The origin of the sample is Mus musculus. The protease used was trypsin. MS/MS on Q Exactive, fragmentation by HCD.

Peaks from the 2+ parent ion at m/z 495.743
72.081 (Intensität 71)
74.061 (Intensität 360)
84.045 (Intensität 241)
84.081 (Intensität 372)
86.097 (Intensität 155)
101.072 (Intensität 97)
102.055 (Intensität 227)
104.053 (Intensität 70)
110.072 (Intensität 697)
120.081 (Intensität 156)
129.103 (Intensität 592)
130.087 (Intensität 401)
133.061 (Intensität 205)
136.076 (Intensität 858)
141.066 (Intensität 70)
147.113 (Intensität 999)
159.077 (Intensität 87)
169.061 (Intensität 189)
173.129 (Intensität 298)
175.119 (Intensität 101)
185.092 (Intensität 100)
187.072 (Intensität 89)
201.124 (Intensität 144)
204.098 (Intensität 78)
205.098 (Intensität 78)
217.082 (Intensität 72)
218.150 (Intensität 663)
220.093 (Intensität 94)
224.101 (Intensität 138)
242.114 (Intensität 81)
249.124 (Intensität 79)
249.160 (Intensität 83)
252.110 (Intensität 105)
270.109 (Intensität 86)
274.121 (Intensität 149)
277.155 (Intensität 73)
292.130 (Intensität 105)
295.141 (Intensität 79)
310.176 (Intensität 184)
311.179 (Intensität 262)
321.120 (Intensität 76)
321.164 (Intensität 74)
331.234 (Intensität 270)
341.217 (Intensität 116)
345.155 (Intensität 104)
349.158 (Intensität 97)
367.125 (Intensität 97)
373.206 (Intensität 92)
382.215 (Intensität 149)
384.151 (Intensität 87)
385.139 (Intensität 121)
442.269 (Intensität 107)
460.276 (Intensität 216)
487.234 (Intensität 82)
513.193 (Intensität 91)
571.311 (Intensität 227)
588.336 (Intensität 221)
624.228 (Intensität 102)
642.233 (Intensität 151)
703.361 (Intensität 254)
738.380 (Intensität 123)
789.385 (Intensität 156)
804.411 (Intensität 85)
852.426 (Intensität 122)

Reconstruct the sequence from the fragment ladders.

Taking the precursor at m/z 495.743 with its charge of 2+, we get a neutral mass of 989.471 Da.

y ions read from the C-terminal end; the starting point is water plus a proton (19.018):
y1 147.113: +128.095 = K
y2 218.150: +71.037 = A
y3 331.234: +113.084 = L/I
y4 460.276: +129.042 = E
y5 588.336: +128.060 = Q
y6 703.361: +115.025 = D
y7 804.411: +101.050 = T
Subtracting the last y ion from MH+: 186.07 = possibly W, or A + D, or E + G

That gives [186.07]TDQELAK; these steps do not settle the rest. Leu and Ile weigh the same, so both are written L.

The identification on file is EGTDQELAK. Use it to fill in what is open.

186.07: EG, 186.064 by calculation
The peptide's calculated mass is 989.467 Da.

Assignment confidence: near certain, 99%
Peaks accounted for:
147.113: y1 +K
218.150: y2 +A
331.234: y3 +L
460.276: y4 +E
588.336: y5 +Q
703.361: y6 +D
804.411: y7 +T
187.072: b2 +EG
129.103: y1-H2O
130.087: y1-NH3
201.124: y2-NH3
442.269: y4-H2O
571.311: y5-NH3
169.061: b2-H2O
270.109: b3-H2O
385.139: b4-H2O
513.193: b5-H2O
642.233: b6-H2O
102.055: a1
159.077: a2
74.061: T immonium
84.045: E-H2O immonium
84.081: K-NH3 immonium
86.097: L/I immonium
101.072: Q immonium